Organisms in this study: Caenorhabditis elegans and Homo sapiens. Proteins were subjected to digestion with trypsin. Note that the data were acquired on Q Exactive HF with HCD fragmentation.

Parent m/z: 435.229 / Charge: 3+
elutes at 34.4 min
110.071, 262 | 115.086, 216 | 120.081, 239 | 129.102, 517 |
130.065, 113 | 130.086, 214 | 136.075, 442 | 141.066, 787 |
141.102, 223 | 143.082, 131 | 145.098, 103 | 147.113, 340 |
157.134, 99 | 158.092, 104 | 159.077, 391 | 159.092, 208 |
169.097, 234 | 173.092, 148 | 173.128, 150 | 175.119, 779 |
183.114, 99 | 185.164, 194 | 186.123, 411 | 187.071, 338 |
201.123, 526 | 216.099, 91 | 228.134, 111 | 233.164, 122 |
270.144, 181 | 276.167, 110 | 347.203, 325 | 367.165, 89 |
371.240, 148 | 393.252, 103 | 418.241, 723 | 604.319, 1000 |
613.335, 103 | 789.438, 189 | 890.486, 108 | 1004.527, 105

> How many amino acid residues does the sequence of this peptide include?
Peptide length = 11 residues.

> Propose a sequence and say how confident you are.
ADINTK(cam)WAATR
Reliability: 90%

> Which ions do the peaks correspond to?
175.119 (y1); 276.167 (y2); 347.203 (y3); 418.241 (y4); 604.319 (y5); 789.438 (y6); 890.486 (y7); 1004.527 (y8); 187.071 (b2); 158.092 (y1-NH3); 159.077 (a2); 115.086 (int AA-CO); 143.082 (int AA); 145.098 (int AT-CO); 173.092 (int AT); 216.099 (int NT); 228.134 (int IN); 159.092 (immonium W)

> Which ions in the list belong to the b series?
b2.

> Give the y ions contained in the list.
y1, y2, y3, y4, y5, y6, y7 and y8.

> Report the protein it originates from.
Large ribosomal subunit protein eL14 (RPL14, P50914, Homo sapiens), residues 80 to 90.

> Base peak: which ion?
m/z 604.319: y5, the last 5 residues (WAATR), charge 1+.